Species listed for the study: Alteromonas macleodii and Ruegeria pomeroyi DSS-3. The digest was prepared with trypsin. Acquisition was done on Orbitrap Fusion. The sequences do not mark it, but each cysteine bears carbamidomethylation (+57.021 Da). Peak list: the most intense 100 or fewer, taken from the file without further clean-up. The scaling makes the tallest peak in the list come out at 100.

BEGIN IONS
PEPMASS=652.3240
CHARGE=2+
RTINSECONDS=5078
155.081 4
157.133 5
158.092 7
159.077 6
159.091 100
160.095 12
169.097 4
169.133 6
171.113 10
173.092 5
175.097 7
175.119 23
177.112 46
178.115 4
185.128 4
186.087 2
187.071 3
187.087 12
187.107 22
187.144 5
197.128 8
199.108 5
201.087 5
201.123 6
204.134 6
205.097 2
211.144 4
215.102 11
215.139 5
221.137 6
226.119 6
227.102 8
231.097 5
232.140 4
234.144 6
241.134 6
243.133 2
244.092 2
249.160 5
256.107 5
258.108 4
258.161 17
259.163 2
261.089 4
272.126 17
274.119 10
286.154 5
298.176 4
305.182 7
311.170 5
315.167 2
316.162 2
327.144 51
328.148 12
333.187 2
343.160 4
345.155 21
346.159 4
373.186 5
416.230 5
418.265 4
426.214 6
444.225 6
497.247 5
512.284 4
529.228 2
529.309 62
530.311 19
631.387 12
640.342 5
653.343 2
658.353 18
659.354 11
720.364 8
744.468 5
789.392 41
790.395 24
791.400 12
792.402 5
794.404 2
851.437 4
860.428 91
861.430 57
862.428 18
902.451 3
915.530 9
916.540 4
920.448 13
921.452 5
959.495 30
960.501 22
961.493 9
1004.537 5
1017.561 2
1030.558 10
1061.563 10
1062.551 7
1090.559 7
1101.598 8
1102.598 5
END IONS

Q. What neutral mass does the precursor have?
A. A neutral mass of 1302.633 Da follows from (m/z − 1.00728) × 2.

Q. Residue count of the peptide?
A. 12 residues.

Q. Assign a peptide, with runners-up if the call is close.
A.
* ASWVAMEPVTGR | almost certain

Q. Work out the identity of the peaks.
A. 159.091 = imm W, 860.428 = y8, 529.309 = y5, 861.430 = y8 isotope, 327.144 = b3-H2O, 789.392 = y7, 959.495 = y9, 790.395 = y7 isotope, 175.119 = y1, 960.501 = y9 isotope, 345.155 = b3, 530.311 = y5 isotope, 658.353 = y6, 862.428 = y8 2nd isotope, 258.161 = int(WV-CO), 328.148 = b3-H2O isotope, 160.095 = imm W isotope, 791.400 = y7 2nd isotope, 659.354 = y6 isotope, 274.119 = int(SW), 171.113 = int(VA), 197.128 = int(PV), 227.102 = int(EP), 158.092 = y1-NH3, 444.225 = b4, 169.133 = int(PV-CO), 201.123 = int(VT), 426.214 = b4-H2O, 159.077 = b2, 286.154 = int(WV), 199.108 = int(EP-CO), 497.247 = b5-H2O, 256.107 = int(SW-H2O), 373.186 = int(SWV), 640.342 = y6-H2O, 416.230 = a4, 792.402 = y7 3rd isotope, 346.159 = b3 isotope, 261.089 = int(ME), 232.140 = y2, 512.284 = y5-NH3, 298.176 = int(PVT), 259.163 = int(WV-CO) isotope, 333.187 = y3, 316.162 = y3-NH3
Likely co-fragmented peptide: DVGIEAACALTGK (2+), giving 204.134 = y2, 215.102 = b2, 272.126 = b3, 305.182 = y3, 418.265 = y4, 920.448 = y9, 1090.559 = y11